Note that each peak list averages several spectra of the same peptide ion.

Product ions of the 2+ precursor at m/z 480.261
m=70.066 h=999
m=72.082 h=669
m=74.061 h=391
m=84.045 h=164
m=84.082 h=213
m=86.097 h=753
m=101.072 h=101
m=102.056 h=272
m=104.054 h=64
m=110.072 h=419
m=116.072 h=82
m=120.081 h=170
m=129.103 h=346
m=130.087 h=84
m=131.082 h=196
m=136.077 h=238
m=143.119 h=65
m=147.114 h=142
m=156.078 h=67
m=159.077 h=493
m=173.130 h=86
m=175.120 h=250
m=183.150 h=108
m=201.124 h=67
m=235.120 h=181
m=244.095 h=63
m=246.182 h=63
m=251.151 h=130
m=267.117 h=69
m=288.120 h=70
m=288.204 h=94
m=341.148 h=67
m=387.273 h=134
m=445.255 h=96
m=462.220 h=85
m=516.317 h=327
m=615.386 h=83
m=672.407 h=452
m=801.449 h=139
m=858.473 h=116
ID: TGEGVEVLR
Estimated confidence: secure, 99%
Calculated monoisotopic mass: 958.5084 Da; Order taken from the database: none
Labelled peaks: y1 at 175.120, y2 at 288.204, y3 at 387.273, y4 at 516.317, y5 at 615.386, y6 at 672.407, y7 at 801.449, y8 at 858.473, b2 at 159.077, b3 at 288.120, a1 at 74.061, a2 at 131.082, int. GEG at 244.095, V immonium at 72.082, E-H2O immonium at 84.045, L/I immonium at 86.097, E immonium at 102.056

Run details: Organism(s): Escherichia coli. These are HCD spectra.